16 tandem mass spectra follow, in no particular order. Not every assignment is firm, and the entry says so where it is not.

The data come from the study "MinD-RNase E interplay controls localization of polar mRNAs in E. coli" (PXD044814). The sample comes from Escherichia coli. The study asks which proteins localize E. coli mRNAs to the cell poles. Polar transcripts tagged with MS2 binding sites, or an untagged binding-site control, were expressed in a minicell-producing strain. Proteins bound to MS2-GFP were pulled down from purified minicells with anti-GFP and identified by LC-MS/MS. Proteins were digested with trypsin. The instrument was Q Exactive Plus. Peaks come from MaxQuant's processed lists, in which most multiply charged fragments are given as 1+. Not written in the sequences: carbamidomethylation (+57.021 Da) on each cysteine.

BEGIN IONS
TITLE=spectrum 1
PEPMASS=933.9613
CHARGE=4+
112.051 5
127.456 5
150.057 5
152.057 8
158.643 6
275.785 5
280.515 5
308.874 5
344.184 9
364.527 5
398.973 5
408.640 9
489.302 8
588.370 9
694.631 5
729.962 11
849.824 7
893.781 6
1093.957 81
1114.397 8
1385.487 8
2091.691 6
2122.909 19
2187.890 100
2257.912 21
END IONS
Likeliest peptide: TELVKVPLPVVAQTAPEQQEENNADNRDNGGM[Oxidation]PR
Match confidence: 60%
Alternative assignments: n/a
Ion assignments: b3 344.184; b9(2+) 489.302; b11(2+) 588.370; y19(2+) 1093.957; y19-64 2122.909; y20 2257.912

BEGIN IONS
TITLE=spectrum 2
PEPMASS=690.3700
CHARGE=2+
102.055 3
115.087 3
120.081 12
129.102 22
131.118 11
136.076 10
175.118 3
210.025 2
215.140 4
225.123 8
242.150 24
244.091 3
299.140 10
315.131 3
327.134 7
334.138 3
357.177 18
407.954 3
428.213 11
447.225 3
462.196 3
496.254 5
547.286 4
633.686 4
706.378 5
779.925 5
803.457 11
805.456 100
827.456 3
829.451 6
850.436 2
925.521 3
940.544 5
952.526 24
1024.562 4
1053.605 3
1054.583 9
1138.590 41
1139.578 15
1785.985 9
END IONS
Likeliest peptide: LQDAFPVLYTGR
Match confidence: 99%
Alternative assignments: n/a
From protein: Glycine dehydrogenase (decarboxylating) (gcvP, Q8XD33); Residues the ladder does not order: L1-Q2, P6-L8, Y9-G11
Ion assignments: Imm-F 120.081; Imm-Y 136.076; y1 175.118; b2-17 225.123; b2 242.150; int QD 244.091; int QDA 315.131; int DAF 334.138; b3 357.177; b4 428.213; int QDAF 462.196; y4 496.254; y7 805.456; y8 952.526; y10 1138.590

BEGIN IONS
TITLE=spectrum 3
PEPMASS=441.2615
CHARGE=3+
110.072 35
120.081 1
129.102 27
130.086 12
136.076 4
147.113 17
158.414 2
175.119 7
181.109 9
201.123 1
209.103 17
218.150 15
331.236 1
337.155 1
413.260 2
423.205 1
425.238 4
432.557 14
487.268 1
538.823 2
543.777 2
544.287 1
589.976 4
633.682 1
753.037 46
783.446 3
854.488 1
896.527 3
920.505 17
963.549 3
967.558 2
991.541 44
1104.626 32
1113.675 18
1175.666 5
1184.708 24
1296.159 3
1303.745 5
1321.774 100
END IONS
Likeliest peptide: HASAIRVNAALAK
Match confidence: 99%
Alternative assignments: n/a
From protein: NADH-quinone oxidoreductase subunit G (nuoG, P33602); Residues the ladder does not order: S3-N8
Ion assignments: Imm-H 110.072; y1-18 129.102; y1-17 130.086; y1 147.113; a2 181.109; y2-17 201.123; b2 209.103; y2 218.150; y3 331.236; b8(2+) 425.238; b10-18(2+) 487.268; b9 920.505; a10 963.549; b10 991.541; b11 1104.626; y11 1113.675; b12 1175.666; y12 1184.708; precursor 1321.774

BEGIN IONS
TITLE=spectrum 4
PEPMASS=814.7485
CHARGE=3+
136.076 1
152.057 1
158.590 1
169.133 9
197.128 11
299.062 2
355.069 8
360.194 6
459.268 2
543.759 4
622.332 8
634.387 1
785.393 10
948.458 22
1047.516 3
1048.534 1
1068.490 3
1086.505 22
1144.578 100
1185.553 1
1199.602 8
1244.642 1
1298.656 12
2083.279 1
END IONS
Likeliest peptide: AEQQLDKDSAIVPVYYYVNAR
Match confidence: 90%
Alternative assignments: n/a
From protein: Periplasmic oligopeptide-binding protein OppA (oppA, P23843); Residues the ladder does not order: A1-A10, N19-R21
Ion assignments: Imm-Y 136.076; int VP-28 169.133; int VP 197.128; y3 360.194; y4 459.268; b10(2+) 543.759; y5 622.332; y6 785.393; y7 948.458; y8 1047.516; y18-18(2+) 1048.534; b10-18 1068.490; b10 1086.505; y9 1144.578; b11 1199.602; b12 1298.656

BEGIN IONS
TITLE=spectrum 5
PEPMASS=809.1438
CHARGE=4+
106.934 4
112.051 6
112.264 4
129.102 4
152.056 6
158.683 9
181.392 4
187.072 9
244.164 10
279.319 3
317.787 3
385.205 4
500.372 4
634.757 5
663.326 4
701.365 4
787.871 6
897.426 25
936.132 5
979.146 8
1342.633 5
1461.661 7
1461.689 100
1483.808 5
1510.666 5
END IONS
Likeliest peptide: DALEAAGLKADSAEVSMIPSTKADMDAETAPK
Match confidence: 60%
Alternative assignments: n/a
Ion assignments: y1-18 129.102; b2 187.072; y2 244.164; int ALEA 385.205; b14-17(2+) 663.326; b14 1342.633; y14 1461.689

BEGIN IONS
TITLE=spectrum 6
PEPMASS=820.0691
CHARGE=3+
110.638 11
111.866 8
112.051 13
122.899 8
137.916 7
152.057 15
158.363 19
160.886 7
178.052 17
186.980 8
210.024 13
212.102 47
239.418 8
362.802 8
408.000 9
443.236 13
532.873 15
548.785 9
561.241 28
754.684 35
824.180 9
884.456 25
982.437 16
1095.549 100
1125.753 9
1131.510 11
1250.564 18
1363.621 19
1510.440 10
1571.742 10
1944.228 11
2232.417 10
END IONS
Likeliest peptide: VHNTPDGNFPNGIPNPLLPECR
Match confidence: 60%
Alternative assignments: n/a
Ion assignments: y4 561.241; y7 884.456; b9 982.437; y9 1095.549; b12 1250.564; b13 1363.621

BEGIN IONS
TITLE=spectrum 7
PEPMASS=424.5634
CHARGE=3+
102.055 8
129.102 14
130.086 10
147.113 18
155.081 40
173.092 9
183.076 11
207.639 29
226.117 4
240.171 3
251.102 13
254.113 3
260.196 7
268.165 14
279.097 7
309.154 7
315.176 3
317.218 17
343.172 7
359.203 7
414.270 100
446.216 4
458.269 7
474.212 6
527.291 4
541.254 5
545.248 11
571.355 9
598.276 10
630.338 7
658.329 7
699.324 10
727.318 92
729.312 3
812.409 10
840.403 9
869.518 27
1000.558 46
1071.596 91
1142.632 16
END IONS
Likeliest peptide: EAAMRGEIPGLK
Match confidence: 99%
Alternative assignments: n/a
From protein: Small ribosomal subunit protein uS14 (rpsN, P0AG61); Residues the ladder does not order: R5-I8
Ion assignments: a1 102.055; y1-18 129.102; y1-17 130.086; y1 147.113; int PG 155.081; a2 173.092; b2-18 183.076; y4(2+) 207.639; b3-18 254.113; y2 260.196; int IPG 268.165; y3 317.218; int RGE 343.172; y4 414.270; int MRGE 474.212; y10-18(2+) 527.291; b5-18 541.254; b6-18 598.276; b7-18 727.318; b8-18 840.403; y8 869.518; y9 1000.558; y10 1071.596; y11 1142.632

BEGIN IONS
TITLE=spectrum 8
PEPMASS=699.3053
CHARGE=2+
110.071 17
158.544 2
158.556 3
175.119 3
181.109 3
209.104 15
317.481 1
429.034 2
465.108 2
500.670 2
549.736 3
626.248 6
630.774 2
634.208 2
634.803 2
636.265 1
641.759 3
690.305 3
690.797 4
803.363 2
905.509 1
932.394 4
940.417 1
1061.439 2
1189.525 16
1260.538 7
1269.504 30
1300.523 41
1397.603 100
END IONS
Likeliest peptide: HAQEEMTHMQR
Match confidence: 99%
Alternative assignments: n/a
From protein: Bacterial non-heme ferritin (ftnA, P0A9A0); Residues the ladder does not order: M6-Q10
Ion assignments: Imm-H 110.071; y1 175.119; a2 181.109; b2 209.104; y10(2+) 630.774; precursor-18(2+) 690.305; precursor-17(2+) 690.797; y6 803.363; y7 932.394; y8 1061.439; y9 1189.525; y10 1260.538; precursor 1397.603

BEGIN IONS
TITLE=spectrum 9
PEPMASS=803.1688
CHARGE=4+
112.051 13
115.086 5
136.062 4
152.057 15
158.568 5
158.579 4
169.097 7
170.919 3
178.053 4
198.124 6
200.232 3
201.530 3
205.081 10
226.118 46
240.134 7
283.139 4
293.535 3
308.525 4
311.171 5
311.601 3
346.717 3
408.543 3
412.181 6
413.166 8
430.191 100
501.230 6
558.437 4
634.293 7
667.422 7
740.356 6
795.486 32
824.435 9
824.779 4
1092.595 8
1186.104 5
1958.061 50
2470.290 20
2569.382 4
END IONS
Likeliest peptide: VRNLLAQPAAGTTEAKPAPAPQADTPAAAPQGE
Match confidence: 60%
Alternative assignments: n/a
Ion assignments: int PA 169.097; int QP-28 198.124; y2 205.081; int QP 226.118; int PAA 240.134; int PQG 283.139; int PAAA 311.171; y4-18 412.181; y4-17 413.166; y4 430.191; y5 501.230; b6 667.422; y8 740.356; b7 795.486; b20 1958.061; b25 2470.290

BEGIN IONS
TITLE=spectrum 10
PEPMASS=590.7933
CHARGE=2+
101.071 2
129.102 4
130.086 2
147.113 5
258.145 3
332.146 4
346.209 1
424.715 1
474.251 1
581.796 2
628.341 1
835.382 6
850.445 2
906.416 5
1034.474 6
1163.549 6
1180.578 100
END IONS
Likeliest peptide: RSMVMTEAQK
Match confidence: 90%
Alternative assignments: n/a
From protein: ATP-dependent zinc metalloprotease FtsH (ftsH, Q8X9L0); Residues the ladder does not order: R1-V4, M5-E7
Ion assignments: Imm-Q 101.071; y1-18 129.102; y1-17 130.086; y1 147.113; y2-17 258.145; y3 346.209; b4 474.251; b7 835.382; b8 906.416; b9 1034.474; precursor 1180.578

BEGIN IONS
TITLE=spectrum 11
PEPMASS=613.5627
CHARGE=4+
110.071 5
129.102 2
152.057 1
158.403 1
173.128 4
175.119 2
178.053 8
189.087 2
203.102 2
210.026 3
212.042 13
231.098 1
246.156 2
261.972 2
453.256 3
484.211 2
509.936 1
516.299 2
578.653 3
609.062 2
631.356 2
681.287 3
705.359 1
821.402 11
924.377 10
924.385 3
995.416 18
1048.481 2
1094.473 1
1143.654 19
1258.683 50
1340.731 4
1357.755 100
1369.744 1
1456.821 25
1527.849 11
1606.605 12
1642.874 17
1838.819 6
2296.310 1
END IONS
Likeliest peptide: SEQHAQGADAVVDLNNELKTRR
Match confidence: 90%
Alternative assignments: n/a
From protein: Lysine--tRNA ligase (lysS, Q8XD57); Residues the ladder does not order: S1-Q6, G7-A8, L14-R21
Ion assignments: Imm-H 110.071; y1 175.119; a2 189.087; y11(3+) 453.256; precursor-18(4+) 609.062; b6 681.287; b9 924.385; b10 995.416; b11 1094.473; y9 1143.654; y10 1258.683; y11-17 1340.731; y11 1357.755; y12 1456.821; y13 1527.849; y14 1642.874

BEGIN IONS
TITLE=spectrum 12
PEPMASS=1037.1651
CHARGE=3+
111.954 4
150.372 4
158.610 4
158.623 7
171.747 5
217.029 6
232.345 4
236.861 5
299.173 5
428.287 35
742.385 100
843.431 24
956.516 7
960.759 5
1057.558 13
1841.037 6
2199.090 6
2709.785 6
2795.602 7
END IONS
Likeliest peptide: NALTAVQNNAVDSGQDYSGFTLTPSAQSPR
Match confidence: 60%
Alternative assignments: n/a
Ion assignments: b3 299.173; y7 742.385; y8 843.431; y9 956.516; y10 1057.558

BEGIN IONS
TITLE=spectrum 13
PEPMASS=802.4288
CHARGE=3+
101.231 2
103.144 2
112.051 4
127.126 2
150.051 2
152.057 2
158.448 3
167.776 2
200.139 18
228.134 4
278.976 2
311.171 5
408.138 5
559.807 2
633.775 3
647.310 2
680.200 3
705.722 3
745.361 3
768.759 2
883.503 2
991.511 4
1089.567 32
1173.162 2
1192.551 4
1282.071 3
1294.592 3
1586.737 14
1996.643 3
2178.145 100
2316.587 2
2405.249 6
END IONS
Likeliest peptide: NIPVGSTVHNVEM[Oxidation]KPGKGGQLAR
Match confidence: 60%
Alternative assignments: n/a
Ion assignments: a2 200.139; b2 228.134; b11(2+) 559.807; y9 883.503; y19(2+) 991.511; y21(2+) 1089.567; y21 2178.145

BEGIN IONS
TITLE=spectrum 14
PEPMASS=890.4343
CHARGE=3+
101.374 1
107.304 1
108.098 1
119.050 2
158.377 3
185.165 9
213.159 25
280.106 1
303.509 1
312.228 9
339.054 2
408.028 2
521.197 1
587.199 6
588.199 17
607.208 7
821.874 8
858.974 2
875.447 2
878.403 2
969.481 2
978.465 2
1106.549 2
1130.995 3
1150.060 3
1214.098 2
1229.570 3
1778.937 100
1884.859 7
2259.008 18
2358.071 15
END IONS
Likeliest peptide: VLVVGDMAELGAESEACHVQVGEAAK
Match confidence: 90%
Alternative assignments: n/a
From protein: UDP-N-acetylmuramoyl-tripeptide--D-alanyl-D-alanine ligase (murF, P11880); Residues the ladder does not order: V1-L2, G5-M7, G11-K26
Ion assignments: a2 185.165; b2 213.159; b3 312.228; y16(2+) 821.874; y17(2+) 878.403; y19(2+) 978.465; y18 1884.859; y22 2259.008; y23 2358.071

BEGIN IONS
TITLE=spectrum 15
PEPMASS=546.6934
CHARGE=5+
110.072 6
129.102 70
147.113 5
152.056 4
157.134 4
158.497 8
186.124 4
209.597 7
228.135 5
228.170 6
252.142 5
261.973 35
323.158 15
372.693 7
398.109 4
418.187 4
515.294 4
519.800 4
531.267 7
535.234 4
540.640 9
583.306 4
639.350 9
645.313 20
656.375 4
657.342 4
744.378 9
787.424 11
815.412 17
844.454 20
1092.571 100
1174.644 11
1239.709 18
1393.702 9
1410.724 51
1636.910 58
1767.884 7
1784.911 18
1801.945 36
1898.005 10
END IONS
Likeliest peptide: RNM[Oxidation]INVALNNGTLQHPVKGVHTGSR
Match confidence: 90%
Alternative assignments: n/a
From protein: Small ribosomal subunit protein uS5 (rpsE, P0A7W3); Residues the ladder does not order: R1-M3, G11-Q14, H15-R25
Ion assignments: Imm-H 110.072; b3(2+) 209.597; b5(2+) 323.158; b6(2+) 372.693; b3 418.187; b4 531.267; b5 645.313; b6 744.378; y15(2+) 787.424; b7 815.412; y16(2+) 844.454; y11 1174.644; b13-17 1410.724; y17-17 1784.911; y17 1801.945; y18-17 1898.005

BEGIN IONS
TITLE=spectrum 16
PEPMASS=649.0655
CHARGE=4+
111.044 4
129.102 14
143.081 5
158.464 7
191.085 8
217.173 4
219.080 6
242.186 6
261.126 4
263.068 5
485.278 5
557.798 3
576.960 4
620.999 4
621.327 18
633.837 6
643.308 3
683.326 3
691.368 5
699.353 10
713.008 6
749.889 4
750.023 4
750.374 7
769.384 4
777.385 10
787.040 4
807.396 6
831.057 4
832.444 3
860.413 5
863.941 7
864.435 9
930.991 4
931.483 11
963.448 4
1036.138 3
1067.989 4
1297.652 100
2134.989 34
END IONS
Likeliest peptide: M[Oxidation]DNGEGLPQYIKDHPIYYAGPAK
Match confidence: 60%
Alternative assignments: n/a
Ion assignments: y1-18 129.102; b2 263.068; y16(3+) 620.999; y7 769.384; y16(2+) 930.991